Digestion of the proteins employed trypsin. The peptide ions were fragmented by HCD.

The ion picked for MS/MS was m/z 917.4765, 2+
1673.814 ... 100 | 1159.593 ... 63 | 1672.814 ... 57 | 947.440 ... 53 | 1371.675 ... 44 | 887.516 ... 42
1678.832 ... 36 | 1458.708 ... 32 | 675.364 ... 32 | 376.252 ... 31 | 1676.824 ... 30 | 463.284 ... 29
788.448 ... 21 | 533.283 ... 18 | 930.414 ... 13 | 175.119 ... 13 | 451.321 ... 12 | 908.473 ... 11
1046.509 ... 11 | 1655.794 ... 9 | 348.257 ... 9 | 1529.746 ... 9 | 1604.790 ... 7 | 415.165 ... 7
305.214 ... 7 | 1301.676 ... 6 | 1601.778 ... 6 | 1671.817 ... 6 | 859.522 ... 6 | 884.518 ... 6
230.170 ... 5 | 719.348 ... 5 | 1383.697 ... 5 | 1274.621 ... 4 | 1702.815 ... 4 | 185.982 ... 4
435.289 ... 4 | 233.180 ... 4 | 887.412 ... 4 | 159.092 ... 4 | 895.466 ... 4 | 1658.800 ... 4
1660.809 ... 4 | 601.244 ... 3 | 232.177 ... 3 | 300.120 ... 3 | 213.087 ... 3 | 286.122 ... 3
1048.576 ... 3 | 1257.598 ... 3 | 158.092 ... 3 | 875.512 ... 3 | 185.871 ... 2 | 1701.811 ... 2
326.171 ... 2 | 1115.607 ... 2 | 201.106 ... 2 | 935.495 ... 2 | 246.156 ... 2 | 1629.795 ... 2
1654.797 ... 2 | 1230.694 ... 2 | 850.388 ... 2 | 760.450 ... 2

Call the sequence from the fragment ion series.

The precursor ion (m/z 917.4765, charge 2+) has a neutral mass of 1832.938 Da.

Beginning at water plus a proton (19.018), read the y ions from the C-terminus:
y1 175.119: +156.101 = R
y2 246.156: +71.037 = A
y4 533.283: +287.127 = possibly M + R, or T + W (order not shown)
y ion 719.348: +186.065 = possibly W, or A + D, or E + G (order not shown)
y ion 850.388: +131.040 = M
y ion 947.440: +97.052 = P
y ion 1046.509: +99.069 = V
y ion 1159.593: +113.084 = L/I
y ion 1274.621: +115.028 = D
y ion 1371.675: +97.054 = P
y ion 1458.708: +87.033 = S
Between the last y ion and the whole peptide (MH+): 375.24 = A with the terminal +304.21

b ladder from the N-terminus, baseline proton = 1.007:
b1 376.252: +375.245 = A with the terminal +304.21
b2 463.284: +87.032 = S
b4 675.364: +212.080 = possibly D + P (order not shown)
b5 788.448: +113.084 = L/I
b6 887.516: +99.068 = V
b8 1115.607: +228.091 = possibly M + P, or N + N (order not shown)
b ion 1301.676: +186.069 = possibly W, or A + D, or E + G (order not shown)

That gives [TMTpro]-ASPDLVPM<gap 186.069><gap 287.127>AR; these steps do not settle the rest. L = Leu or Ile.

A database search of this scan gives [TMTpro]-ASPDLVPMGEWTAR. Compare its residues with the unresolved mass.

Gap 186.069 -> GE (186.064)
Gap 287.127 -> WT (287.127)
Peptide mass: 1832.942 Da (calculated).

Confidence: very strong
Annotation:
175.119	y1
246.156	y2
533.283	y4
719.348	y6
850.388	y7
947.440	y8
1046.509	y9
1159.593	y10
1274.621	y11
1371.675	y12
1458.708	y13
376.252	b1
463.284	b2
675.364	b4
788.448	b5
887.516	b6
1115.607	b8
1301.676	b10
158.092	y1-NH3
930.414	y8-NH3
1257.598	y11-NH3
348.257	a1
435.289	a2
760.450	a5
859.522	a6
908.473	parent-H2O++
213.087	internal-PD
286.122	internal-PMG
300.120	internal-SPD
326.171	internal-PDL
415.165	internal-PMGE
601.244	internal-PMGEW
159.092	W immonium
305.214	cleaved tag